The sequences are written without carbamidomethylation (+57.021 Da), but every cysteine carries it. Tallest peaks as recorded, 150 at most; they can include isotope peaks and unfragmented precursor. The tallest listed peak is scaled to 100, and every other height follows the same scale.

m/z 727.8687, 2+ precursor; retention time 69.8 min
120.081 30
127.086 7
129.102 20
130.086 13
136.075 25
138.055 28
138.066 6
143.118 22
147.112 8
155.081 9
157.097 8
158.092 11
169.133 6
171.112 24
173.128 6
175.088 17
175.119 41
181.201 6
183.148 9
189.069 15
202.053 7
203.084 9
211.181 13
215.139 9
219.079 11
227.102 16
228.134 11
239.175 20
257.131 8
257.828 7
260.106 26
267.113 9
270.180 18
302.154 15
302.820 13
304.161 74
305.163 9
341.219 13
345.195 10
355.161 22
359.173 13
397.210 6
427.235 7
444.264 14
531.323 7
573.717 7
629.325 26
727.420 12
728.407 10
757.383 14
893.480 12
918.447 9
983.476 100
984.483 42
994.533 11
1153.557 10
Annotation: y8 (983.48), y2 (304.16), y8 isotope (984.48), y1 (175.12), internal AMG (260.11), y5 (629.33), b2 (171.11), a2 (143.12), internal PEQ (355.16), b3 (302.15), y6 (757.38), b4 (359.17), y1-NH3 (158.09), y2 isotope (305.16), internal GLPE (397.21)
What it could be:
1. VAMGLPEQPIDER | very high
Modified residues: none
Molecular formula: C62H103N17O21S
Matched intensity: 48%
Bond coverage: 8 of 12
Protein match: Elongation factor P--(R)-beta-lysine ligase (epmA, B4EWY8)
Position in protein: 270-282
Precursor neutral mass: 1453.723 Da

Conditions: Species in the dataset: Candida albicans and Proteus mirabilis HI4320. Enzyme used for proteolysis: trypsin. Acquisition was done on Q Exactive HF.